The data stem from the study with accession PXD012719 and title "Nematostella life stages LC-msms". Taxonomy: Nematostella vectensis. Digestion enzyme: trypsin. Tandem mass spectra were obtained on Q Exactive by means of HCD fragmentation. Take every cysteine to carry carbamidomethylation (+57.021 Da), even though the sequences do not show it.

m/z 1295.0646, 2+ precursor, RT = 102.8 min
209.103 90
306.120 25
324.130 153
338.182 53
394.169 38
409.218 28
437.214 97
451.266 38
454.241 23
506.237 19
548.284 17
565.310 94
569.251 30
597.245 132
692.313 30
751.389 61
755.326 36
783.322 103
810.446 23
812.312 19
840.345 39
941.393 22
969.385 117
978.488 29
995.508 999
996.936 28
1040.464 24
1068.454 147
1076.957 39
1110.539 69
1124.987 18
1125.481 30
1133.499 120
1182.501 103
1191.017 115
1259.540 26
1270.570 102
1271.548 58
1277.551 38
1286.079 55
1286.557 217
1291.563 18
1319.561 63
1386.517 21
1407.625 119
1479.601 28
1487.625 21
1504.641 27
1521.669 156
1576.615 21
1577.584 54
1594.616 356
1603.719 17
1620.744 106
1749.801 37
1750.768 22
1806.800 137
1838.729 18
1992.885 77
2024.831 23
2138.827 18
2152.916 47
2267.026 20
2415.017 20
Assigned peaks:
338.182  y2 +YR
451.266  y3 +L
565.310  y4 +N
751.389  y5 +W
995.508  y7 +PF
1110.539  y8 +D
1270.570  y9 +C
1407.625  y10 +H
1521.669  y11 +N
1620.744  y12 +V
1749.801  y13 +E
1806.800  y14 +G
1992.885  y15 +W
996.936  y15²⁺
2152.916  y16 +C
1076.957  y16²⁺
1133.499  y17²⁺ +L
1191.017  y18²⁺ +D
1259.540  y19²⁺ +H
209.103  b2 +AH
324.130  b3 +D
437.214  b4 +L
597.245  b5 +C
783.322  b6 +W
840.345  b7 +G
969.385  b8 +E
1068.454  b9 +V
1182.501  b10 +N
1319.561  b11 +H
1479.601  b12 +C
1594.616  b13 +D
1838.729  b15 +PF
2024.831  b16 +W
2415.017  b19 +NLY
548.284  y4-NH3
978.488  y7-NH3
1504.641  y11-NH3
1603.719  y12-NH3
1124.987  y17-NH3²⁺
306.120  b3-H2O
1576.615  b13-H2O
1577.584  b13-NH3
409.218  a4
569.251  a5
755.326  a6
941.393  a8
1040.464  a9
1291.563  a11
1286.557  precursor-NH3²⁺
1125.481  y17-NH3²⁺+i
Leading candidate: AHDLCWGEVNHCDPFWNLYR
Estimated confidence: 99%
PTMs: only the fixed ones
Theoretical neutral mass: 2588.1114 Da
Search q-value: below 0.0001
Organism: Nematostella vectensis
Order not shown by the fragments: P14-F15